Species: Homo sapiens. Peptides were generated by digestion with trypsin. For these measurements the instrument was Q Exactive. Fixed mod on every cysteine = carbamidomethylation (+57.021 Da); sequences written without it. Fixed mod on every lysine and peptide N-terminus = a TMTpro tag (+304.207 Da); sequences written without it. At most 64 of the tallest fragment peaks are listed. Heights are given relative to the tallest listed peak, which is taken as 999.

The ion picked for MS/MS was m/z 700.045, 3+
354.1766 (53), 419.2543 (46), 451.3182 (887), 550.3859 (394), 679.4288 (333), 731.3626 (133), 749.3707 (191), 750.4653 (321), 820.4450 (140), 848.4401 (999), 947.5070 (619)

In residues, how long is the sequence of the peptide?
Residue count: 14.

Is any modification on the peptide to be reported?
No, none.

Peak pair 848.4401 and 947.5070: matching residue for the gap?
The gap equals 99.0669 and corresponds to valine (V), which has a residue mass of 99.0684.

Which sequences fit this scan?
- NQDSVVNGTEAEVK [99%]

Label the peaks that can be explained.
| m/z | ion |
|---|---|
| 451.3182 | y1 |
| 550.3859 | y2 |
| 679.4288 | y3 |
| 750.4653 | y4 |
| 419.2543 | b1 |
| 749.3707 | b4 |
| 848.4401 | b5 |
| 947.5070 | b6 |
| 731.3626 | b4-H2O |
| 820.4450 | a5 |

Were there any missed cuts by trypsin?
No, none.

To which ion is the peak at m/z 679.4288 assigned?
The identity of the m/z 679.4288 peak is y3: the last 3 residues (EVK), charge 1+.